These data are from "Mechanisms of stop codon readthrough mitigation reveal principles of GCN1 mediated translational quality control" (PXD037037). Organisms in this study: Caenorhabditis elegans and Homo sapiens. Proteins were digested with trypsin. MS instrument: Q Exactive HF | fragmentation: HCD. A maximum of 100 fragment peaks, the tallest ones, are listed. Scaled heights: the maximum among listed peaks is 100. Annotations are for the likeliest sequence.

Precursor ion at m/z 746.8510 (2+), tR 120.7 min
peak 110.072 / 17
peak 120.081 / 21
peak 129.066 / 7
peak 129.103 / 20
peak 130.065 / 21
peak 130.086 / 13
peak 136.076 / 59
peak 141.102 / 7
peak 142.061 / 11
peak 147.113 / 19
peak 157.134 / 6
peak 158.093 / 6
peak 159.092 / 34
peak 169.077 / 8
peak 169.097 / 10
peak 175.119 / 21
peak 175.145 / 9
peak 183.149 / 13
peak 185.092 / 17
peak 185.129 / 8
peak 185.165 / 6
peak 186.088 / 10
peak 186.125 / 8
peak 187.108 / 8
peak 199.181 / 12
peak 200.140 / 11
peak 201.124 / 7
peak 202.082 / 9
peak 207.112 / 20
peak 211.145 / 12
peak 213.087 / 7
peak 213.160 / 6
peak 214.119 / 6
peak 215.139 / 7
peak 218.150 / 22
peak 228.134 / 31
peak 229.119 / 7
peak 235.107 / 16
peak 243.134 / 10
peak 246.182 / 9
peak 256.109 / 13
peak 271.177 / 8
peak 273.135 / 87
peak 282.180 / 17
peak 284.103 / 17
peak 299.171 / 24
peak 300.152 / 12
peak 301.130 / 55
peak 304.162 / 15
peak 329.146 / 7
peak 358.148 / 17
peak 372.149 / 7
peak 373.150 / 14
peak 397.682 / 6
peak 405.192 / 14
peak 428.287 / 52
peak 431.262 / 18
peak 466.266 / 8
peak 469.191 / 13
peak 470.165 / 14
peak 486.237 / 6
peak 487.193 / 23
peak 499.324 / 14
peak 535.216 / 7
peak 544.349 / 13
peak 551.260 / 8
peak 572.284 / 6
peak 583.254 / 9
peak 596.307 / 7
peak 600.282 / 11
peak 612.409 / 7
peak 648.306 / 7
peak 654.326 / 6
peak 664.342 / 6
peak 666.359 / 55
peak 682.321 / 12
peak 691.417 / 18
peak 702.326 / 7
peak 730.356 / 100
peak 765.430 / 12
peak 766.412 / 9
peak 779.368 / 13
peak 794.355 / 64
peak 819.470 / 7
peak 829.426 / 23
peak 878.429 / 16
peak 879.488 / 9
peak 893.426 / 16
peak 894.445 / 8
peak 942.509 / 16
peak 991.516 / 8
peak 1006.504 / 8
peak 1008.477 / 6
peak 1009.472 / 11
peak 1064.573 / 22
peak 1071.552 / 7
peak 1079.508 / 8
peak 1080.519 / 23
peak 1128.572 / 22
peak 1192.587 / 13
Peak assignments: 158.09 = y1-NH3, 159.09 = imm(W), 175.12 = y1, 273.14 = a2, 284.10 = b2-NH3, 301.13 = b2, 358.15 = b3, 373.15 = int(WGE), 397.68 = y6++, 405.19 = y3-CH4SO, 469.19 = y3, 470.17 = b4-NH3, 486.24 = int(WGEL), 487.19 = b4, 572.28 = a5, 583.25 = b5-NH3, 600.28 = b5, 682.32 = b6-NH3, 730.36 = y6-CH4SO, 779.37 = b7-NH3, 794.36 = y6, 829.43 = y7-CH4SO, 893.43 = y7, 942.51 = y8-CH4SO, 1006.50 = y8, 1071.55 = y9-CH4SO, 1128.57 = y10-CH4SO, 1192.59 = y10
Proposed sequence: NWGELVPIDM(ox)M(ox)R (confident, 99%)
Modified residues: oxidation on M10 and oxidation on M11; Calculated mass: 1491.6850 Da; Precursor error: +1.6 ppm; Bonds covered: 7 of 11; Species: Caenorhabditis elegans; Order not shown by the fragments: N1-W2, P7-D9